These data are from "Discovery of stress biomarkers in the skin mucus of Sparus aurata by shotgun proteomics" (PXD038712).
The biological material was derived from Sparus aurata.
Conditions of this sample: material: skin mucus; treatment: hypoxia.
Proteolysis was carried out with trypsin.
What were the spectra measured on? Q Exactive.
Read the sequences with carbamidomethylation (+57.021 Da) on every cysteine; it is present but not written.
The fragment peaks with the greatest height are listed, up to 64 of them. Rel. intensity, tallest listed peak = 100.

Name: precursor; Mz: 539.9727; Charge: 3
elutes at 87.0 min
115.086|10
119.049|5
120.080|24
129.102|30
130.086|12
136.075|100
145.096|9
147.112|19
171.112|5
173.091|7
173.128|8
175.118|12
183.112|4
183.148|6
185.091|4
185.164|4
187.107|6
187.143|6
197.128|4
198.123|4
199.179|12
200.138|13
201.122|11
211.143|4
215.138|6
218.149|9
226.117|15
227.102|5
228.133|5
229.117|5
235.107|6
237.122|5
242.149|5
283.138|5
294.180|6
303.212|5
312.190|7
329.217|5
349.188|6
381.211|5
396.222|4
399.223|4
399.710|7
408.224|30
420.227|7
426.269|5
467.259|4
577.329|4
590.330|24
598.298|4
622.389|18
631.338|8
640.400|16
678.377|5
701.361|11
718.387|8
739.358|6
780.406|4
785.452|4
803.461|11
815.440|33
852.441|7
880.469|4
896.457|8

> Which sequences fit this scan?
KLSPITYPQGLAMAK
Match confidence: very high

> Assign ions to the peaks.
129.102 (y1-18), 130.086 (y1-17), 136.075 (Y immonium), 147.112 (y1), 171.112 (internal-GL), 183.148 (internal-PI-28), 185.091 (internal-SP), 187.143 (internal-IT-28), 197.128 (internal-IT-18), 198.123 (internal-PQ-28), 200.138 (y2-18), 201.122 (y2-17), 211.143 (internal-PI), 215.138 (internal-IT), 218.149 (y2), 226.117 (internal-PQ), 242.149 (internal-GLA), 283.138 (internal-PQG), 312.190 (b3-17), 329.217 (b3), 349.188 (y3), 396.222 (internal-PQGL), 399.223 (internal-SPIT), 399.710 (y8-17^2), 408.224 (y8^2), 420.227 (y4), 426.269 (b4), 467.259 (internal-PQGLA), 590.330 (y6), 598.298 (internal-PQGLAM), 622.389 (b6-18), 640.400 (b6), 701.361 (y7-17), 718.387 (y7), 785.452 (b7-18), 803.461 (b7), 815.440 (y8)

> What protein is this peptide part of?
small monomeric GTPase (RAC1, A0A671XWJ7), residues 138 to 152.

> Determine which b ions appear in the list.
b3, b4, b6 and b7.

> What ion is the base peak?
Ion: Y immonium. m/z: 136.075. Corresponds to the immonium ion of tyrosine.